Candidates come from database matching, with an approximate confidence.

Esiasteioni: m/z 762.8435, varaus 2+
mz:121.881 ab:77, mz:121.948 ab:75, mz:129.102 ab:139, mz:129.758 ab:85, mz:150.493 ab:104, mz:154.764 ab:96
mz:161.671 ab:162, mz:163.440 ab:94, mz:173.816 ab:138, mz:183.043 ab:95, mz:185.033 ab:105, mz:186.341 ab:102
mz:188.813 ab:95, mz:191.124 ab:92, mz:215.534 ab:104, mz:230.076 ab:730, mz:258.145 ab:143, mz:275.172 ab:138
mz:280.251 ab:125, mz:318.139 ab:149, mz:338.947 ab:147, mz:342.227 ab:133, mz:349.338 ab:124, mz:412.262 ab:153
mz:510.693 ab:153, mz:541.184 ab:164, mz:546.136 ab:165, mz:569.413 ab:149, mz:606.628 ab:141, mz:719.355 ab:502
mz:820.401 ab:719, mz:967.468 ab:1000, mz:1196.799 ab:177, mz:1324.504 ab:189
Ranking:
#1 DNAQEFTSLEDQK	90%
Modified residues: none; Chemical formula: C63H97N17O27; Precursor error: -1.0 ppm; Explained intensity: 52%; Bond coverage: 5 of 12; Observed mass: 1523.672 Da; Residues whose order the peaks leave open: D1-N2, A3-E5, S8-D11, Q12-K13
Fragment annotation:
mz:121.881 ab:77 "?", mz:121.948 ab:75 "?", mz:129.102 ab:139 "y1-H2O", mz:129.758 ab:85 "?", mz:150.493 ab:104 "?", mz:154.764 ab:96 "?"
mz:161.671 ab:162 "?", mz:163.440 ab:94 "?", mz:173.816 ab:138 "?", mz:183.043 ab:95 "?", mz:185.033 ab:105 "?", mz:186.341 ab:102 "?"
mz:188.813 ab:95 "?", mz:191.124 ab:92 "?", mz:215.534 ab:104 "?", mz:230.076 ab:730 "b2", mz:258.145 ab:143 "y2-NH3", mz:275.172 ab:138 "y2"
mz:280.251 ab:125 "?", mz:318.139 ab:149 "?", mz:338.947 ab:147 "?", mz:342.227 ab:133 "?", mz:349.338 ab:124 "?", mz:412.262 ab:153 "?"
mz:510.693 ab:153 "?", mz:541.184 ab:164 "b5-NH3", mz:546.136 ab:165 "?", mz:569.413 ab:149 "?", mz:606.628 ab:141 "?", mz:719.355 ab:502 "y6"
mz:820.401 ab:719 "y7", mz:967.468 ab:1000 "y8", mz:1196.799 ab:177 "?", mz:1324.504 ab:189 "?"

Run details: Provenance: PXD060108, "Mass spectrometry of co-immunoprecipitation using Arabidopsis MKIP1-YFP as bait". Material from Arabidopsis thaliana was analysed. Sample details: strain: Col-0; extract: anti-YFP co-immunoprecipitate. The peptides result from digestion with trypsin. These spectra were measured on Q Exactive. Fragment m/z values are singly charged equivalents where a charge could be assigned, and as recorded otherwise.